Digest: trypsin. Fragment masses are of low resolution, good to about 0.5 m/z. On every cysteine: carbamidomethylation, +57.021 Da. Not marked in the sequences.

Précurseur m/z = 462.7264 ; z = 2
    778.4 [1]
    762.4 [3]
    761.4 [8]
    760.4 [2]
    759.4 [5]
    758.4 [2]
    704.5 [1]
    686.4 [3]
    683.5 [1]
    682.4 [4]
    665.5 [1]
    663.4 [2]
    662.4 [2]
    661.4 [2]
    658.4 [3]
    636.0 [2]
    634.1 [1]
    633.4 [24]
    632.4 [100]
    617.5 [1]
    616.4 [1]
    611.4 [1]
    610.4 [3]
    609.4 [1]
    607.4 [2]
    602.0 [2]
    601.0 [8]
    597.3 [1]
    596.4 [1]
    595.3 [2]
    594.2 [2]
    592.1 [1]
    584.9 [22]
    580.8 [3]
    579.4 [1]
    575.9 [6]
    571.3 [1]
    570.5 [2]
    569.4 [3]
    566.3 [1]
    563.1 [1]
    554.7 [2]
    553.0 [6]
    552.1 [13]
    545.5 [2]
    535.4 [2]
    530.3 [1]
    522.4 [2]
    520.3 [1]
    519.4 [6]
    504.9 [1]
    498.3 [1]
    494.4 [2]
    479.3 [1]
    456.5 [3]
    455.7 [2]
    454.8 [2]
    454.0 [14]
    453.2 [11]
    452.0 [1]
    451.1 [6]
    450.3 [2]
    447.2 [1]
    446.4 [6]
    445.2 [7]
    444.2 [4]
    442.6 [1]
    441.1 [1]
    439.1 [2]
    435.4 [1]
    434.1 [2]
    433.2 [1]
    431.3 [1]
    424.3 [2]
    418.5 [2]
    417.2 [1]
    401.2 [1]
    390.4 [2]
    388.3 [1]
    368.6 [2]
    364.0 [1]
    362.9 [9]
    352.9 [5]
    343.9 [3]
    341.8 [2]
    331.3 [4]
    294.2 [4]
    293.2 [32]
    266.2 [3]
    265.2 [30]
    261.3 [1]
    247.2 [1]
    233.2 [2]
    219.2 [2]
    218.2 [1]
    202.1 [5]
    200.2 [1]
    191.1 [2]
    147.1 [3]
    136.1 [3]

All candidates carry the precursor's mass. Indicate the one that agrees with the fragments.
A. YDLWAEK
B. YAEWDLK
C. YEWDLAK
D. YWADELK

C, peptide YEWDLAK.

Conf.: confident
Peak annotations: 147.1 y1 +K, 331.3 y3 +LA, 632.4 y5 +WD, 761.4 y6 +E, 293.2 b2 +YE, 265.2 a2, 454.0 parent-H2O²⁺, 633.4 y5 M+1, 762.4 y6 M+1